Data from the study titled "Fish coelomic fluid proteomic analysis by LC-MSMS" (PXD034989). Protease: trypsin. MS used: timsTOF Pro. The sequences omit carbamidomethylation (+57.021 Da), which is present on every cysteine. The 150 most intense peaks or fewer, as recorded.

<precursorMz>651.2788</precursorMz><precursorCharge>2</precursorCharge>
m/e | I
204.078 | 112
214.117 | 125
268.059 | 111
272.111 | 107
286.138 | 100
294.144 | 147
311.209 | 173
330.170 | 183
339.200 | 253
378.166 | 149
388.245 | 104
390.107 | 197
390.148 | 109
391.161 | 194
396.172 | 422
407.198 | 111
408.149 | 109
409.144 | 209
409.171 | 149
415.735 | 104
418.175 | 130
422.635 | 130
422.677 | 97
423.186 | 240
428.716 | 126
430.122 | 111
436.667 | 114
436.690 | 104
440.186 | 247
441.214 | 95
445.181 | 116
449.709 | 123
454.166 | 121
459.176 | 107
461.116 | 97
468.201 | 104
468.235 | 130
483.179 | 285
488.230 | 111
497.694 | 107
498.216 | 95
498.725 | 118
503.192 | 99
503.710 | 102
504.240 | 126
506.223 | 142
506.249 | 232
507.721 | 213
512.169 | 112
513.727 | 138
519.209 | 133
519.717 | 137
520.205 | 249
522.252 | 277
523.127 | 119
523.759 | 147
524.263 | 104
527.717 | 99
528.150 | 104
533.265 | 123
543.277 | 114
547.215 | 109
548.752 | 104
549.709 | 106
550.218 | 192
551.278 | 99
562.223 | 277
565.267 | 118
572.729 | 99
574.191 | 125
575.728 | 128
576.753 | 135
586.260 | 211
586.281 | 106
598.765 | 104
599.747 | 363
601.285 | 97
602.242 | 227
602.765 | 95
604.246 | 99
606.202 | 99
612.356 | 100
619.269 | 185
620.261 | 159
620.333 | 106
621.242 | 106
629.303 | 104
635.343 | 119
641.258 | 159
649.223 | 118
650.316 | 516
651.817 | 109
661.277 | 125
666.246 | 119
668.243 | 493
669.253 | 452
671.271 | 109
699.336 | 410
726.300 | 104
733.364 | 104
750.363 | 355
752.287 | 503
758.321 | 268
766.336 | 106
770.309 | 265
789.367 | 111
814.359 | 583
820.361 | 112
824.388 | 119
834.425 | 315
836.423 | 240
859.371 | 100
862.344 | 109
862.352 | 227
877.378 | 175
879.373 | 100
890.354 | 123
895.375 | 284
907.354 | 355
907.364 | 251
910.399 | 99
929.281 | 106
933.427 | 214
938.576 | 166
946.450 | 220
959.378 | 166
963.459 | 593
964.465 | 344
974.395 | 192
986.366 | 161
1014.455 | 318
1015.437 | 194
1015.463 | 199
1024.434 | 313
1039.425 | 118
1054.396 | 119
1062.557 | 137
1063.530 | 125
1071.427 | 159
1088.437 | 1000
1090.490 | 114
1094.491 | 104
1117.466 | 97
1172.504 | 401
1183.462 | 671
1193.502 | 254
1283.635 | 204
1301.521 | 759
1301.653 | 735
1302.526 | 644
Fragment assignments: 294.144 y(2), 423.186 y(3), 586.260 y(4), 699.336 y(5), 814.359 y(6), 974.395 y(7), 1088.437 y(8), 214.117 b(2), 879.373 b(7), 522.252 y(4)-64, 750.363 y(6)-64, 910.399 y(7)-64, 1024.434 y(8)-64, 1071.427 y(8)-17, 862.352 b(7)-17
Proposed sequence: NVNCDLYEM(ox)K
Est. probability: 90%
Next best: none
Modifications: oxidation on M9 | Calculated monoisotopic mass: 1300.5428 Da | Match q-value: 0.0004 | Measured neutral mass: 1300.543 Da | Residues the ladder does not order: N1-V2, M9-K10